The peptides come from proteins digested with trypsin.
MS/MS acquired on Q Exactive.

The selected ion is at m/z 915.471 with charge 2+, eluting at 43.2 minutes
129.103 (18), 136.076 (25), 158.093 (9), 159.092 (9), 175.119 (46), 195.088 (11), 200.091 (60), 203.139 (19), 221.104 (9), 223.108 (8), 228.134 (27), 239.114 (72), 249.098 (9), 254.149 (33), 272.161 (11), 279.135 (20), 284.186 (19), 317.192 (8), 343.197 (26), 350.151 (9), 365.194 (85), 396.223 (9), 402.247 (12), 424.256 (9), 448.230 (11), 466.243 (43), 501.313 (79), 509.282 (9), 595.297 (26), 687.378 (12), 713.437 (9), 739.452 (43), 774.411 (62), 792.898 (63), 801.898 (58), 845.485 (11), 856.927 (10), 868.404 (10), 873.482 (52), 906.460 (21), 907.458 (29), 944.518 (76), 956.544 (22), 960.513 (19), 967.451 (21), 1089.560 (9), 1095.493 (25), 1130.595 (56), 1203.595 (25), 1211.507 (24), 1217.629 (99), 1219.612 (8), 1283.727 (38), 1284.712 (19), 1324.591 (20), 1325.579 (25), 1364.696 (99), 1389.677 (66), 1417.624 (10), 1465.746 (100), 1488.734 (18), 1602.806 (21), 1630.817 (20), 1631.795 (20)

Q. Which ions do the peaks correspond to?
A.
y1 +R	175.119
y3 +AA	317.192
y5 +AL	501.313
y7 +AD	687.378
y8 +S	774.411
y9 +V	873.482
y10 +A	944.518
y11 +W	1130.595
y12 +S	1217.629
y13 +F	1364.696
y14 +T	1465.746
y15 +H	1602.806
y15++	801.898
b2 +VQ	228.134
b3 +H	365.194
b4 +T	466.243
b15++	792.898
y1-NH3	158.093
y16-H2O++	856.927
b4-H2O	448.230
b5-H2O	595.297
b7-H2O	868.404
precursor-H2O++	906.460
HT-H2O internal	221.104
HT internal	239.114
immonium W	159.092

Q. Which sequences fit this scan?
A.
- VQHTFSWAVSADALAAR, probability 99%

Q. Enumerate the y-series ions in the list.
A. y1, y3, y5, y7, y8, y9, y10, y11, y12, y13, y14 and y15.

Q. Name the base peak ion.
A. m/z 1465.746 represents y14, namely the last 14 residues (TFSWAVSADALAAR), charge 1+.